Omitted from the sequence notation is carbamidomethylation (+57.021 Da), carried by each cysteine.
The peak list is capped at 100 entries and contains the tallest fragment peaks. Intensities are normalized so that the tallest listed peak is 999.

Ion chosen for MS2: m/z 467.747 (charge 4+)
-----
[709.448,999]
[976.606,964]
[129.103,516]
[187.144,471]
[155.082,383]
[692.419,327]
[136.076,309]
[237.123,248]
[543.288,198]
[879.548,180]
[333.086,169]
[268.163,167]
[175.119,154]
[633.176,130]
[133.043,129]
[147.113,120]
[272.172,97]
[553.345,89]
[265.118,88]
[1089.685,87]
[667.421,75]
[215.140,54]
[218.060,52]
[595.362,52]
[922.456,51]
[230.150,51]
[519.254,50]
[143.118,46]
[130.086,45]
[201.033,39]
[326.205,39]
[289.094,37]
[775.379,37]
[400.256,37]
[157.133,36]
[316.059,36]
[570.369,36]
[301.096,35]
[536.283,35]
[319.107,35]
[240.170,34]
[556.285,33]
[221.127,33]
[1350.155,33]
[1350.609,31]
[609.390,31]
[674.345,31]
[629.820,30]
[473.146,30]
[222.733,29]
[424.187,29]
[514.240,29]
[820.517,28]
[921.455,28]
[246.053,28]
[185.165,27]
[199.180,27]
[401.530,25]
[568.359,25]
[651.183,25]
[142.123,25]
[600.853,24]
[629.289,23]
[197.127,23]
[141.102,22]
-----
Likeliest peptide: CGDCGTKLPGIPALRPR
How sure: 99%
Modifications: only the fixed ones; Theoretical neutral mass: 1866.9557 Da; Intensity explained: 56%; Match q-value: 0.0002; Species: Verticillium dahliae; Order not shown by the fragments: C1-G2, C4-T6, G10-I11, P12-R15
Marked peaks: 133.043 a1, 155.082 int PG, 175.119 y1, 218.060 b2, 230.150 int TK, 268.163 int LPG, 272.172 y2, 301.096 int CGT-H2O, 319.107 int CGT, 326.205 y9³⁺, 333.086 b3, 400.256 int GTKL, 595.362 y5-NH3, 609.390 y11²⁺, 633.176 b6-H2O, 651.183 b6, 692.419 y6-NH3, 709.448 y6, 879.548 y8, 976.606 y9, 1089.685 y10

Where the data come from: The sample material stems from Verticillium dahliae JR2. Conditions of this sample: strain: JR2; material: mycelium; medium: potato dextrose medium; time: 72 h growth; extract: GFP-Trap affinity pull-down. Enzyme used for proteolysis: trypsin. Instrument used: Q Exactive HF. The peak lists were processed by MaxQuant, which moves fragments of known charge to their 1+ m/z.